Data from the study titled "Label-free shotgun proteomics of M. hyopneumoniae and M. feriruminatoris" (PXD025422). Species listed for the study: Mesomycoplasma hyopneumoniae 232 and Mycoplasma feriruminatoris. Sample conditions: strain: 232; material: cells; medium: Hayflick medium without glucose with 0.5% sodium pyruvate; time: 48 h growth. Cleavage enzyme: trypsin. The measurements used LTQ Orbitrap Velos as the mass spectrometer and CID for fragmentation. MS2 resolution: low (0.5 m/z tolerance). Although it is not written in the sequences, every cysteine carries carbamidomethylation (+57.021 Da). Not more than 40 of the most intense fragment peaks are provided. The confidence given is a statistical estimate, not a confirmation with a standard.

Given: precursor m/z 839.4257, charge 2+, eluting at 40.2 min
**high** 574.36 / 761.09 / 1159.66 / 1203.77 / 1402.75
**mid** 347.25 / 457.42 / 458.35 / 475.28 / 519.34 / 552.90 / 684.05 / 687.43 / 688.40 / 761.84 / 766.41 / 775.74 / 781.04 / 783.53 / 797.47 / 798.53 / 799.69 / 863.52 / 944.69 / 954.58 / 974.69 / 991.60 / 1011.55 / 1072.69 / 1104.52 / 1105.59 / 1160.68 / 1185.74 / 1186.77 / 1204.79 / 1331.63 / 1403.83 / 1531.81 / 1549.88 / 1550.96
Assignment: KFGGESQEQIVQAEK (confidence 0.99)
Modified residues: none; Matched intensity: 65%; From protein: DUF1410 domain-containing protein (mhp446, Q600K9); Location: 1033-1047; Measured neutral mass: 1676.837 Da; Stretches of unproven order: G3-E5, A13-E14
Annotation: {"1402.75": "y13+", "1159.66": "y10+", "574.36": "y5+", "1203.77": "b11+", "1403.83": "y13+ isotope", "1104.52": "b10+", "1331.63": "b12+", "475.28": "y4+", "798.53": "y7-NH3+", "687.43": "y6+", "944.69": "y8+", "1204.79": "b11+ isotope", "1549.88": "y14+", "1160.68": "y10+ isotope", "1531.81": "b14+", "1550.96": "y14+ isotope", "991.60": "b9+", "347.25": "y3+", "799.69": "y7-NH3+ isotope", "863.52": "b8+", "519.34": "b5+", "1185.74": "b11-H2O+", "775.74": "y14++", "797.47": "y7-H2O+", "688.40": "y6+ isotope", "1105.59": "b10+ isotope", "1072.69": "y9+", "552.90": "b10++"}